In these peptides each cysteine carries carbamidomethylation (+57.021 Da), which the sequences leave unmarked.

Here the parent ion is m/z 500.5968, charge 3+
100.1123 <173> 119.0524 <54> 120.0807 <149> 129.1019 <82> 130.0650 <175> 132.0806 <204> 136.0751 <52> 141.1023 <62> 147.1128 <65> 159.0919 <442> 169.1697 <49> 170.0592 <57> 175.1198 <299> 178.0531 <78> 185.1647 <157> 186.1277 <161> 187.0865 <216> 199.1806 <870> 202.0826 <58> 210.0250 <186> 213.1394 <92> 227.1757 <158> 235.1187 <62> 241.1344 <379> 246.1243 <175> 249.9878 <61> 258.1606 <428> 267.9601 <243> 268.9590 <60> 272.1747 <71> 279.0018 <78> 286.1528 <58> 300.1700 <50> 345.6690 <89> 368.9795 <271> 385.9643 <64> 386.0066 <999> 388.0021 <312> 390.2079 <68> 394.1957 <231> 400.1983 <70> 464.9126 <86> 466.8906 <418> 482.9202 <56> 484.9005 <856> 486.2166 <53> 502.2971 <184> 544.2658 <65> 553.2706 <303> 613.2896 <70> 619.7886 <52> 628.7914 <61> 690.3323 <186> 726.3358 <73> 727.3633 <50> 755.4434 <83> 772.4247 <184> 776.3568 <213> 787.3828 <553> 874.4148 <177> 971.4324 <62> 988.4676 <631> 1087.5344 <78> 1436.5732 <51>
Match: IIWVNSPHYNTR
Estimated confidence: 99%
Modified residues: none
Elemental formula: C69H102N20O18
Theoretical neutral mass: 1498.7681 Da
Error: +0.3 ppm
Matched intensity: 40%
Backbone bonds with an ion: 9 of 11
Protein: Dynein axonemal heavy chain 2 (DNAH2, Q9P225)
Residues the ladder does not order: N10-T11
Marked peaks:
136.0751	imm. Y
159.0919	imm. W
175.1198	y1+
199.1806	a2+
227.1757	b2+
258.1606	y2-H2O+
345.6690	y5++
390.2079	y3+
394.1957	y6++
400.1983	internal-WVN
486.2166	y8-NH3++
544.2658	y9++
553.2706	y4+
628.7914	y10-NH3++
690.3323	y5+
787.3828	y6+
874.4148	y7+
971.4324	y8-NH3+
988.4676	y8+
1087.5344	y9+

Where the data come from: This sample is of Homo sapiens origin. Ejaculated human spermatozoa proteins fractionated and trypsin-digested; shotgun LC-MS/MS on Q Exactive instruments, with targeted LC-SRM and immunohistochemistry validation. The sample: material: ejaculated spermatozoa. For digestion, trypsin was used. Acquired with HCD fragmentation.